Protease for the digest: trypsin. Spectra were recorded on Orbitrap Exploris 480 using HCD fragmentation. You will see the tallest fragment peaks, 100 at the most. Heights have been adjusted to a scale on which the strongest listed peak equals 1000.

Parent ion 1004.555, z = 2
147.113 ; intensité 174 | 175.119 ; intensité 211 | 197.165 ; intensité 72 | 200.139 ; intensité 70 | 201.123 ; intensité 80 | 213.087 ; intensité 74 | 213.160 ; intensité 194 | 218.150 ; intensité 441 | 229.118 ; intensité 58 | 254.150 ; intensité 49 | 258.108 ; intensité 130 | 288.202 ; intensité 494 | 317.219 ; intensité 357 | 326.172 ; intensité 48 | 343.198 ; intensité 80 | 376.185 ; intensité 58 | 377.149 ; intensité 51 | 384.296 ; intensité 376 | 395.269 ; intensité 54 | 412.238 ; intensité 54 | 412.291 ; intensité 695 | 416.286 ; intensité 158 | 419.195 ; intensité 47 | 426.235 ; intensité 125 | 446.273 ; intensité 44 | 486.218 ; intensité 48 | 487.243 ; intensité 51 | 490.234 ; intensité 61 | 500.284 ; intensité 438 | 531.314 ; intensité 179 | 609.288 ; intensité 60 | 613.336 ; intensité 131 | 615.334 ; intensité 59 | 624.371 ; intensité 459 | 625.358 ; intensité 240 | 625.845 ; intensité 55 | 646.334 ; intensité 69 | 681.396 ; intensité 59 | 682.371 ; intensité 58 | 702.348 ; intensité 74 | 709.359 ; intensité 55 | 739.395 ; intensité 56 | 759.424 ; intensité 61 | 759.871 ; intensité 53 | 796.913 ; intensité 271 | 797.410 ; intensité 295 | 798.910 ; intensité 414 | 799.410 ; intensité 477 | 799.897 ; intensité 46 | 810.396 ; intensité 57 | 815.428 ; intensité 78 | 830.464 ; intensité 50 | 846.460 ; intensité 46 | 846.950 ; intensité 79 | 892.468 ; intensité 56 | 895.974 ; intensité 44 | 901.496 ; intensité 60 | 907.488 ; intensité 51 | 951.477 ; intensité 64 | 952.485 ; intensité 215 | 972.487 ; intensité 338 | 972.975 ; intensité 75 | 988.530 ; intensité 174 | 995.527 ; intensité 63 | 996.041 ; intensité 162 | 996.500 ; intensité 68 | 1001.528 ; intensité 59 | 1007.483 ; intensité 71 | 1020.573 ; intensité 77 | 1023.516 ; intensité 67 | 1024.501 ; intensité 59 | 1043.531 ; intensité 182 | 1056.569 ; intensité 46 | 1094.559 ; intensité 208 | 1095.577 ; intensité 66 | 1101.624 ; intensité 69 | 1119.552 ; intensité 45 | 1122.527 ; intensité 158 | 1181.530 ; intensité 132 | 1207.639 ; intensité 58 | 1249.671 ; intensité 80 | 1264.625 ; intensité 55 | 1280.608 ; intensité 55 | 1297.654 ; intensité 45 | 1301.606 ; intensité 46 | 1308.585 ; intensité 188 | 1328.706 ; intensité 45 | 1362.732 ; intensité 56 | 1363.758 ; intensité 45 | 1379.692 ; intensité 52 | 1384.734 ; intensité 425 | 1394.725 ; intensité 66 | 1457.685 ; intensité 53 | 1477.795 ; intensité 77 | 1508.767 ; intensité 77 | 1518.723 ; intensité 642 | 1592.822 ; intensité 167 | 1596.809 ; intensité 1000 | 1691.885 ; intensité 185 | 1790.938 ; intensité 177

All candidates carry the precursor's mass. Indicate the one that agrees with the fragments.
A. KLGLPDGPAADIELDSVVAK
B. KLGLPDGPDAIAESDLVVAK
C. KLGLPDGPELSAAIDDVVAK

Option C. Match counts for b and y ions: 16 for A, 16 for B and 27 for C.

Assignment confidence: 0.99
Interpreted peaks: y1 = 147.113; y2 = 218.150; y3 = 317.219; y4 = 416.286; y5 = 531.314; y6 = 646.334; y7 = 759.424; y8 = 830.464; y9 = 901.496; y10 = 988.530; y11 = 1101.624; y14 = 1384.734; y16 = 1596.809; y16^2 = 798.910; b4 = 412.291; b6 = 624.371; b7 = 681.396; b9 = 907.488; b10 = 1020.573; b13 = 1249.671; b15 = 1477.795; b15^2 = 739.395; b16 = 1592.822; b16^2 = 796.913; b17 = 1691.885; b18 = 1790.938; b18^2 = 895.974; y2-18 = 200.139; y2-17 = 201.123; y17-17^2 = 846.950; b4-17 = 395.269; a4 = 384.296; parent-17^2 = 996.041; internal PD = 213.087; internal ID = 229.118; internal LPD = 326.172; internal LSAA = 343.198; internal PDGPEL = 609.288; b16^2 iso1 = 797.410; y16^2 iso1 = 799.410
Probable co-eluting peptide: VLVSTDWLAAHLSDPDLR (2+, m/z 1004.53): y1 = 175.119; b2 = 213.160; y2 = 288.202; y4 = 500.284; b6 = 615.334; y7 = 815.428; y8 = 952.485; y9 = 1023.516; b10 = 1056.569; y10 = 1094.559; y11 = 1207.639; b14 = 1508.767